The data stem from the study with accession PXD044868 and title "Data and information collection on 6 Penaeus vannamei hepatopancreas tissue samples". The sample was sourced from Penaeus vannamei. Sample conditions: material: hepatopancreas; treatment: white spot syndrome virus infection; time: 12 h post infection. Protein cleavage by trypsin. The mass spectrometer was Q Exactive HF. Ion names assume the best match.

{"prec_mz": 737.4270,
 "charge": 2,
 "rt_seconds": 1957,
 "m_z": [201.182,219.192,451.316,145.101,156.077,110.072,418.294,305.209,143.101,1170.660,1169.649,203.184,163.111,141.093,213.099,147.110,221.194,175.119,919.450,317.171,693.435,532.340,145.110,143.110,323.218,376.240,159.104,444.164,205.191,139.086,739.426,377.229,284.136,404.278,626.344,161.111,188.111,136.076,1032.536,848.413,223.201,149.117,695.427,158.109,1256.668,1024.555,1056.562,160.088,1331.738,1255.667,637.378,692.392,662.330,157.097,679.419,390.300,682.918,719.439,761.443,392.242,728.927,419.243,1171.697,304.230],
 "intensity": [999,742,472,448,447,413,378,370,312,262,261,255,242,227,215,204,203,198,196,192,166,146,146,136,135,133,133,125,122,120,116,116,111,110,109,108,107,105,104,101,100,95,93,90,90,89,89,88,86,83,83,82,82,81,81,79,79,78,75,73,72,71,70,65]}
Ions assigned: a1+ 390.300; b1+ 418.294; y1+ 451.316; b2+ 532.340; b3+ 679.419; precursor-NH3++ 728.927; y7+ 1056.562
Best candidate: [+304.2054]-LNFEGSAK[+304.2054]
Match probability: 85%
Also possible: none in contention
Calculated monoisotopic mass: 1472.8449 Da | Share of listed intensity explained: 11% | Organism: Penaeus vannamei | Observed mass: 1472.839 Da | Stretches of unproven order: E4-A7